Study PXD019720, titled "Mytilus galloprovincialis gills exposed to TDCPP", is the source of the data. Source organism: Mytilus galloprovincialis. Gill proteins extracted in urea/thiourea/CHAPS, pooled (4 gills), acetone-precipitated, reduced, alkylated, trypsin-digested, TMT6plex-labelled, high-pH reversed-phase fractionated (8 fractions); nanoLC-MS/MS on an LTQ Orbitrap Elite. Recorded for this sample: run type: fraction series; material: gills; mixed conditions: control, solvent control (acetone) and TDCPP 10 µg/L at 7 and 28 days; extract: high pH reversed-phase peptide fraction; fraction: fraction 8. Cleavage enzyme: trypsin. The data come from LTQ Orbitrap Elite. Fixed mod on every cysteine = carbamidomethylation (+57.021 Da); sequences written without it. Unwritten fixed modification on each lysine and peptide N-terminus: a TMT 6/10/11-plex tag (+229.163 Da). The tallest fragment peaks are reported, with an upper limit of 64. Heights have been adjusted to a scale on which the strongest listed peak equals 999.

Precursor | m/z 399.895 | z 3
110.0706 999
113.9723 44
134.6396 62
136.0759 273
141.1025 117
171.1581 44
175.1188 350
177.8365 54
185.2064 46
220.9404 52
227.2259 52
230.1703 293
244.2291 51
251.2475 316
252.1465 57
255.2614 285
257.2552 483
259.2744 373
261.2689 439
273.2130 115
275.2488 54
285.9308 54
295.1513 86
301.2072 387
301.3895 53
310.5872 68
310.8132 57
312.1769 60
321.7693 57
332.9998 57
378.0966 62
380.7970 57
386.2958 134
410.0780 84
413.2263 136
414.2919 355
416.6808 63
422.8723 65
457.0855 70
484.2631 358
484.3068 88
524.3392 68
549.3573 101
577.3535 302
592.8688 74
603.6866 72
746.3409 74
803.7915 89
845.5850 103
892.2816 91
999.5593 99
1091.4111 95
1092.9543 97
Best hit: AIYHATHR, 99%
PTMs: only the fixed ones
Matched intensity: 48%
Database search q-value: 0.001
Species: Mytilus galloprovincialis
Annotation:
110.0706 999 immonium H
113.9723 44 ?
134.6396 62 ?
136.0759 273 immonium Y
141.1025 117 ?
171.1581 44 ?
175.1188 350 y1
177.8365 54 ?
185.2064 46 ?
220.9404 52 ?
227.2259 52 ?
230.1703 293 whole tag
244.2291 51 ?
251.2475 316 ?
252.1465 57 ?
255.2614 285 ?
257.2552 483 ?
259.2744 373 ?
261.2689 439 ?
273.2130 115 a1
275.2488 54 ?
285.9308 54 ?
295.1513 86 y2-NH3
301.2072 387 b1
301.3895 53 ?
310.5872 68 ?
310.8132 57 ?
312.1769 60 y2
321.7693 57 ?
332.9998 57 ?
378.0966 62 ?
380.7970 57 ?
386.2958 134 a2
410.0780 84 ?
413.2263 136 y3
414.2919 355 b2
416.6808 63 ?
422.8723 65 ?
457.0855 70 ?
484.2631 358 y4
484.3068 88 ?
524.3392 68 ?
549.3573 101 a3
577.3535 302 b3
592.8688 74 ?
603.6866 72 ?
746.3409 74 ?
803.7915 89 ?
845.5850 103 ?
892.2816 91 ?
999.5593 99 ?
1091.4111 95 ?
1092.9543 97 ?